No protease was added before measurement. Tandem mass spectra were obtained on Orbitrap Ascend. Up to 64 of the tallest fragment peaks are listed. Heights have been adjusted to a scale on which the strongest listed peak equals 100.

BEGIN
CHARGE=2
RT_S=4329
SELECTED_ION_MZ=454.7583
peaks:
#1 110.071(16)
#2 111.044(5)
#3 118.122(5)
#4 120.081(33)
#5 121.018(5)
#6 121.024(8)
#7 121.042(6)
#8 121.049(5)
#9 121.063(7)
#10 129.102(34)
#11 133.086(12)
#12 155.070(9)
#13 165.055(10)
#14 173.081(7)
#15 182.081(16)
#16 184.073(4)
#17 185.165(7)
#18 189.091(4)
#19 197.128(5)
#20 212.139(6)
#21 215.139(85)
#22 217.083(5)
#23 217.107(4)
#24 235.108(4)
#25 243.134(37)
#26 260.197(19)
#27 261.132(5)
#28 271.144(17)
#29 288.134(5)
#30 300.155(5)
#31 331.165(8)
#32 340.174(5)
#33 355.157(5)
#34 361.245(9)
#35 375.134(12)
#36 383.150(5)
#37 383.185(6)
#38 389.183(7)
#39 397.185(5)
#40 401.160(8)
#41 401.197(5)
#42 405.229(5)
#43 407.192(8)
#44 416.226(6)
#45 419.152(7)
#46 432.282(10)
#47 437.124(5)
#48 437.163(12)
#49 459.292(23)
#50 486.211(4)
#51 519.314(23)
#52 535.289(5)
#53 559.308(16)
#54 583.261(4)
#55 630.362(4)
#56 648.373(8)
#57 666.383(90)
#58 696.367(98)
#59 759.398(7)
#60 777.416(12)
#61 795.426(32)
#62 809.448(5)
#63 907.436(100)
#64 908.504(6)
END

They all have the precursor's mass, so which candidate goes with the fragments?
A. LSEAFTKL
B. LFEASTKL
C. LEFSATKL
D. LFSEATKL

Which one? C, LEFSATKL.

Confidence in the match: almost certain, 99%
Ion assignments: 120.081 is imm F | 215.139 is a2+ | 243.134 is b2+ | 260.197 is y2+ | 361.245 is y3+ | 407.192 is FSAT internal | 432.282 is y4+ | 519.314 is y5+ | 648.373 is y6-H2O+ | 666.383 is y6+ | 759.398 is b7-H2O+ | 777.416 is b7+ | 795.426 is y7+ | 908.504 is prec+